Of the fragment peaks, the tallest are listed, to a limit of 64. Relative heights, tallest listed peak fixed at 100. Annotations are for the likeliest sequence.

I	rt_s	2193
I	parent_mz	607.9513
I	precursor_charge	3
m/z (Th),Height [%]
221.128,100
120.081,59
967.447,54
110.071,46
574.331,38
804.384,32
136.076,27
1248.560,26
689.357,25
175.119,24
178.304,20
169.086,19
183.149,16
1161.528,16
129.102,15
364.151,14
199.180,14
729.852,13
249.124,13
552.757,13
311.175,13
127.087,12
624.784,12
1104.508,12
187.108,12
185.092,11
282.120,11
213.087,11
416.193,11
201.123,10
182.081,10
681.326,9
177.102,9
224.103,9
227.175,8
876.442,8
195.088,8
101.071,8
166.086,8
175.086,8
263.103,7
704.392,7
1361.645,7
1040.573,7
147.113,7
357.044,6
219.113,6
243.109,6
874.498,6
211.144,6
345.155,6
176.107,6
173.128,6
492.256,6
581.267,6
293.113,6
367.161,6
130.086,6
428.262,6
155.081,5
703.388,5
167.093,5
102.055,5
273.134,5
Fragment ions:
  221.128 a2
  120.081 imm. F
  967.447 y9
  110.071 imm. H
  574.331 y6
  804.384 y8
  136.076 imm. Y
  1248.560 y12
  689.357 y7
  175.119 y1
  183.149 PL-CO internal
  1161.528 y11
  364.151 b3
  729.852 y14(2+)
  249.124 b2
  552.757 y10(2+)
  624.784 y12(2+)
  1104.508 y10
  187.108 VS internal
  185.092 DP-CO internal
  282.120 SGH internal
  213.087 DP internal
  201.123 LS internal
  681.326 y13(2+)
  195.088 GH internal
  263.103 FD internal
  1361.645 y13
  211.144 PL internal
  173.128 LS-CO internal
  492.256 PLSGH internal
  581.267 y11(2+)
  167.093 GH-CO internal
Peptide matches:
* TFDPLSGHYDDGGVSVR (confidence 99%)
Elemental formula: C79H116N22O28 | Precursor error: -0.5 ppm | Bonds covered: 11 of 16 | Specificity: one end was not made by the enzyme

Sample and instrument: Sample origin: Scylla paramamosain. The digest was prepared with trypsin. Instrument = Orbitrap Fusion Lumos; fragmentation = HCD.